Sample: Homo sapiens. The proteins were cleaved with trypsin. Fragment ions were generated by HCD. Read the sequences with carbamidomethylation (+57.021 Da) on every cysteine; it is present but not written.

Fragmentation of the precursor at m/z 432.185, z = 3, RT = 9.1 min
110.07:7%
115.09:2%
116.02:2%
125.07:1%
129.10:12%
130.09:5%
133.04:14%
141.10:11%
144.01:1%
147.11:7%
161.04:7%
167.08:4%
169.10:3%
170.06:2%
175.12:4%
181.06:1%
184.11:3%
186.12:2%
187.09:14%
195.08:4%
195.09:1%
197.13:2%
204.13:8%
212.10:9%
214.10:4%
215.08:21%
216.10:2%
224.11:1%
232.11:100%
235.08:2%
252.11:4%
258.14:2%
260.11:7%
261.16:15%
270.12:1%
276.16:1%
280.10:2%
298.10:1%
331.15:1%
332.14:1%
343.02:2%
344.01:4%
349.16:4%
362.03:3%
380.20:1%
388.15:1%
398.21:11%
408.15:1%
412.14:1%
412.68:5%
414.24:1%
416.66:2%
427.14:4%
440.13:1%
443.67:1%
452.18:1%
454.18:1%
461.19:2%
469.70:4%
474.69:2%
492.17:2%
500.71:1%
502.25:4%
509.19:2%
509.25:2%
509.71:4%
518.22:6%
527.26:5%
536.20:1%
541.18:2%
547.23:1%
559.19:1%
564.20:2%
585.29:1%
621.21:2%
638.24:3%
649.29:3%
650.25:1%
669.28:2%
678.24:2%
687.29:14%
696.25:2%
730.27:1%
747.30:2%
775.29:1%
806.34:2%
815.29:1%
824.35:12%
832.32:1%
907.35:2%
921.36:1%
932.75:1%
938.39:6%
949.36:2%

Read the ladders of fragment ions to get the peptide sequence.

The 3+ precursor at m/z 432.185 corresponds to a neutral mass of 1293.533 Da.

y series, C-terminal residue first, counted from water plus a proton (19.018):
y1 147.11: +128.09 = K
y2 204.13: +57.02 = G
y3 261.16: +57.03 = G
y4 398.21: +137.05 = H
y5 527.26: +129.05 = E
y6 687.29: +160.03 = C(+57.02)
y7 824.35: +137.06 = H
y8 938.39: +114.04 = N
Last y ion to MH+: 356.15 = a stretch of undetermined residues

Reading, N- to C-terminus: {356.15}NHCEHGGK (unresolved stretches are given as masses).

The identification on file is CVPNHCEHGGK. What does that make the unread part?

356.15 = C(cam)VP (calculated 356.152)
Calculated mass 1293.534 Da; observed 1293.533 Da.

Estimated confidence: 0.99
Peak labels:
* 110.07 = imm(H)
* 129.10 = y1-18
* 130.09 = y1-17
* 133.04 = a1
* 147.11 = y1
* 184.11 = internal PN-28
* 186.12 = y2-18
* 195.09 = internal HG
* 197.13 = internal VP
* 204.13 = y2
* 212.10 = internal PN
* 224.11 = internal NH-28
* 232.11 = a2
* 252.11 = internal NH
* 260.11 = b2
* 261.16 = y3
* 298.10 = internal HC
* 349.16 = internal PNH
* 380.20 = y4-18
* 398.21 = y4
* 412.14 = internal NHC
* 412.68 = y7^2
* 427.14 = internal HCE
* 454.18 = b4-17
* 461.19 = y8-17^2
* 469.70 = y8^2
* 509.19 = b8-17^2
* 509.25 = y5-18
* 509.71 = y9-17^2
* 518.22 = y9^2
* 527.26 = y5
* 541.18 = internal NHCE
* 564.20 = internal HCEH
* 638.24 = internal PNHCE
* 669.28 = y6-18
* 687.29 = y6
* 775.29 = internal PNHCEH
* 806.34 = y7-18
* 824.35 = y7
* 921.36 = y8-17
* 938.39 = y8